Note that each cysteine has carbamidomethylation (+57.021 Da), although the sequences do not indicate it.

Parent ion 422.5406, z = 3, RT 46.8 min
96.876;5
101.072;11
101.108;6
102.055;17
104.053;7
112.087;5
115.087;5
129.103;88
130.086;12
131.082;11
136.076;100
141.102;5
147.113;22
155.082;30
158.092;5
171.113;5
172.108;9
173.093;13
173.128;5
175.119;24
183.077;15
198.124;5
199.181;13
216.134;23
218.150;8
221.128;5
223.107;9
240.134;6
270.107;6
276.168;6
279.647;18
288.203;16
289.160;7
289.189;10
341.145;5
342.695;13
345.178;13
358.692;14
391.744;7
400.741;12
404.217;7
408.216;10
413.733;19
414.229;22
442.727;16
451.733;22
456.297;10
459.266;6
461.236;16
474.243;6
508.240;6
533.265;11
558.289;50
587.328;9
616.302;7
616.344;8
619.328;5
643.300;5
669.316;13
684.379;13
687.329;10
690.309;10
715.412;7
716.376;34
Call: EAYSKEPGDAAK
ID confidence: firm, 99%
Not ruled out: none close
Modifications: none
Chemical formula: C54H84N14O21
Theoretical neutral mass: 1264.5935 Da
Explained intensity: 61%
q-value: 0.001
Observed mass: 1264.600 Da
Termini: one end was not made by the enzyme
Peak annotations: 101.108 is immonium K, 102.055 is a_1, 129.103 is y_1-H2O, 130.086 is y_1-NH3, 136.076 is immonium Y, 147.113 is y_1, 155.082 is internal PG, 173.093 is a_2, 183.077 is b_2-H2O, 198.124 is internal SK-H2O, 216.134 is internal SK, 218.150 is y_2, 270.107 is internal PGD, 279.647 is y_6++, 289.189 is y_3, 341.145 is internal PGDA, 345.178 is internal SKE, 404.217 is y_4, 408.216 is y_8++, 442.727 is y_9-H2O++, 451.733 is y_9++, 461.236 is y_5, 508.240 is internal YSKE, 533.265 is y_10++, 558.289 is y_6, 669.316 is y_7-H2O, 687.329 is y_7, 690.309 is b_6-H2O

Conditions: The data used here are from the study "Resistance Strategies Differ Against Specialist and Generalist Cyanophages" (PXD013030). Sample conditions: organism: Synechococcus; treatment: cyanophage infection. Proteins were digested with trypsin. Fragment spectra were generated by HCD and measured on Q Exactive.